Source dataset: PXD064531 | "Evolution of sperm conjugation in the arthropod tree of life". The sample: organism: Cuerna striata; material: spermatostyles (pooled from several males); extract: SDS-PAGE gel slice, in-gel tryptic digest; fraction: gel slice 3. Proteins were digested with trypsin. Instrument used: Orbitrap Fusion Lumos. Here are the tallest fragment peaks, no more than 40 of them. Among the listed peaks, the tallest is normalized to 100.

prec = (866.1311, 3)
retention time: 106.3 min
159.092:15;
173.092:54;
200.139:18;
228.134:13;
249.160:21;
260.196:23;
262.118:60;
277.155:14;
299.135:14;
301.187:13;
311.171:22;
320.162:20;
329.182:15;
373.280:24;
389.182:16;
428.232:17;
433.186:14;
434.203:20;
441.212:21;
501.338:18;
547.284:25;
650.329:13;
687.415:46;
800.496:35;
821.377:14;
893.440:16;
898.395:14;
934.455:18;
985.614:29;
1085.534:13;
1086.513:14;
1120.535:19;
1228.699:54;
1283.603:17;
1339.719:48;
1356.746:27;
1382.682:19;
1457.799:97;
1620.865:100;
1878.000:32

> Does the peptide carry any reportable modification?
Yes, the peptide bears carbamidomethylation on K16.

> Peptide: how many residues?
22 residues long.

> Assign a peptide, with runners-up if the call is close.
TAFNLTASGIYTQNEK(cam)LWQLLK [strong]

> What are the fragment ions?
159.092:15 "imm(W)";
173.092:54 "b2";
200.139:18 "int. NL-CO";
228.134:13 "int. NL";
249.160:21 "int. IY-CO";
260.196:23 "y2";
262.118:60 "int. FN";
277.155:14 "int. IY";
299.135:14 "unknown";
301.187:13 "unknown";
311.171:22 "int. NLT-H2O";
320.162:20 "b3";
329.182:15 "int. NLT";
373.280:24 "y3";
389.182:16 "unknown";
428.232:17 "unknown";
433.186:14 "unknown";
434.203:20 "b4";
441.212:21 "unknown";
501.338:18 "y4";
547.284:25 "b5";
650.329:13 "unknown";
687.415:46 "y5";
800.496:35 "y6";
821.377:14 "unknown";
893.440:16 "unknown";
898.395:14 "unknown";
934.455:18 "unknown";
985.614:29 "y7";
1085.534:13 "unknown";
1086.513:14 "unknown";
1120.535:19 "unknown";
1228.699:54 "y9";
1283.603:17 "unknown";
1339.719:48 "y10-NH3";
1356.746:27 "y10";
1382.682:19 "unknown";
1457.799:97 "y11";
1620.865:100 "y12";
1878.000:32 "y15"